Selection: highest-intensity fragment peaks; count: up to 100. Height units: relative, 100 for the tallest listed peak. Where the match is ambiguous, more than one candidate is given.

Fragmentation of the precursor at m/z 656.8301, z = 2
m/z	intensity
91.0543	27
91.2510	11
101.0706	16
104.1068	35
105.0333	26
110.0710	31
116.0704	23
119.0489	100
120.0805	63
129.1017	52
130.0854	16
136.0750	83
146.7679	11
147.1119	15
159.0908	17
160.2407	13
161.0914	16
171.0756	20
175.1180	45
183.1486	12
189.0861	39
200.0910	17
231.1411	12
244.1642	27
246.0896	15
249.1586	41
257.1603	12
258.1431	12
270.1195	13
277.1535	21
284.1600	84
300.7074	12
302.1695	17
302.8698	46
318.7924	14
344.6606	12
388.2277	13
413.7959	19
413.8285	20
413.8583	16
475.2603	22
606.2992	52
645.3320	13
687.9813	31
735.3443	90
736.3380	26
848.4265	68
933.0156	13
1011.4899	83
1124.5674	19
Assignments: immonium Y (136.08); a2+ (161.09); b2-H2O+ (171.08); y1+ (175.12); b2+ (189.09); int. LY-CO (249.16); y2-NH3+ (257.16); int. LY (277.15); b3-H2O+ (284.16); b3+ (302.17); y3+ (388.23); y4+ (475.26); y5+ (606.30); y6+ (735.34); y7+ (848.43); y8+ (1011.49); y9+ (1124.57)
Possible peptides:
1) STLYLQ(+0.98)MSNVR (prob. 99%)
Modifications: deamidation on Q6 | Formula: C56H93N15O19S | Theoretical neutral mass: 1311.6493 Da | Error: -2.8 ppm | Explained intensity: 48% | Bond coverage: 8 of 10 | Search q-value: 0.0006

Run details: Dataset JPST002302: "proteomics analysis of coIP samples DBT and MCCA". Derived from Mus musculus. Experimental condition: treatment: anti-DBT antibody pull-down. The proteins underwent trypsin digestion. Acquisition details: instrument Q Exactive, fragmentation HCD.